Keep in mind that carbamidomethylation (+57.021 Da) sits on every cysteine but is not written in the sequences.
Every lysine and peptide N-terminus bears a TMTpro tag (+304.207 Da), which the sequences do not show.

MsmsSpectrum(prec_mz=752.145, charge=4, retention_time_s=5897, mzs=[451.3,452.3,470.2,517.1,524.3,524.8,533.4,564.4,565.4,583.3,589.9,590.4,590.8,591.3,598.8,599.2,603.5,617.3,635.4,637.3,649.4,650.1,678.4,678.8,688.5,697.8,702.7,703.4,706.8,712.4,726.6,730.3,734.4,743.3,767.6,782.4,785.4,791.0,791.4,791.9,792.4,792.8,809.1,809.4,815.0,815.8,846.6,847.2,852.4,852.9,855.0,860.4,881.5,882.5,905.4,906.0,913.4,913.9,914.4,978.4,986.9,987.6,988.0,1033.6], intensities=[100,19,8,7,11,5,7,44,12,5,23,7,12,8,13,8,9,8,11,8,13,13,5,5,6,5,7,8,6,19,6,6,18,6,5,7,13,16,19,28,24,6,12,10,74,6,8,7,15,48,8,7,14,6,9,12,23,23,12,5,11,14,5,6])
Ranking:
1. YENAVTTLTDAVNEFPDDAALK (confidence 99%)
Molecular formula: C121[13C]14H211N27[15N]4O45; Share of listed intensity explained: 36%; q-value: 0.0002; From protein: TPR repeat protein (KY5_0532, A0A291Q1E2); Protein's organism: Streptomyces formicae
Ion assignments: {"y1+": 451.3, "y2+": 564.4, "b12++": 791.9, "b14++": 913.4, "y10++": 712.4, "y1+ isotope": 452.3, "b5+": 881.5, "y2+ isotope": 565.4, "y3+": 635.4, "b15++": 986.9, "y14++": 905.4, "y13++": 855.0, "b4+": 782.4, "y4-H2O+": 688.5, "y7+": 1033.6, "b5+ isotope": 882.5}

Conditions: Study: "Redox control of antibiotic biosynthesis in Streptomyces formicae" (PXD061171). The specimen is from Streptomyces formicae. Conditions of this sample: material: whole-cell biomass; medium: SFM agar; time: 5 days growth. Peptides were generated by digestion with trypsin. Which instrument and fragmentation? Orbitrap Eclipse and CID. Fragment masses are of low resolution, good to about 0.5 m/z.